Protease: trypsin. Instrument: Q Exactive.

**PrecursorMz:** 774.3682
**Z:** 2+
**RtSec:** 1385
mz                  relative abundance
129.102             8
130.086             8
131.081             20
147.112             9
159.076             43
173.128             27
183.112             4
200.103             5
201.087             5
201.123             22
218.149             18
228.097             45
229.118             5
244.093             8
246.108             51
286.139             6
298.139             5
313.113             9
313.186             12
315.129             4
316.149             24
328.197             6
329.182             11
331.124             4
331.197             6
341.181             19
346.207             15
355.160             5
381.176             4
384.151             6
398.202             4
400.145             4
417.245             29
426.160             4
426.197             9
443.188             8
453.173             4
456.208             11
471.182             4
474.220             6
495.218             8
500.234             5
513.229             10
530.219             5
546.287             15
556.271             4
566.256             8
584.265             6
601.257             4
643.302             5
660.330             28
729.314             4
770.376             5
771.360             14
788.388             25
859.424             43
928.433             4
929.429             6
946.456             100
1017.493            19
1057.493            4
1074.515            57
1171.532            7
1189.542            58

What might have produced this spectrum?
SASLDGASAQNEAQAK (99%)

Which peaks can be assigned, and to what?
y1-H2O	129.10
y1-NH3	130.09
a2	131.08
y1	147.11
b2	159.08
internal AQ	200.10
internal EA	201.09
y2-NH3	201.12
y2	218.15
b3-H2O	228.10
internal LD	229.12
internal NE	244.09
b3	246.11
internal LDG	286.14
internal SLD-H2O	298.14
internal NEA	315.13
internal SLD	316.15
y3-H2O	328.20
y3-NH3	329.18
internal DGAS	331.12
b4-H2O	341.18
y3	346.21
y4	417.25
internal AQNE	443.19
b5-H2O	456.21
b5	474.22
b6-H2O	513.23
y5	546.29
b7-H2O	584.27
y6-NH3	643.30
y6	660.33
y7-H2O	770.38
y7-NH3	771.36
y7	788.39
y8	859.42
y9-NH3	929.43
y9	946.46
y10	1017.49
y11-NH3	1057.49
y11	1074.52
y12-H2O	1171.53
y12	1189.54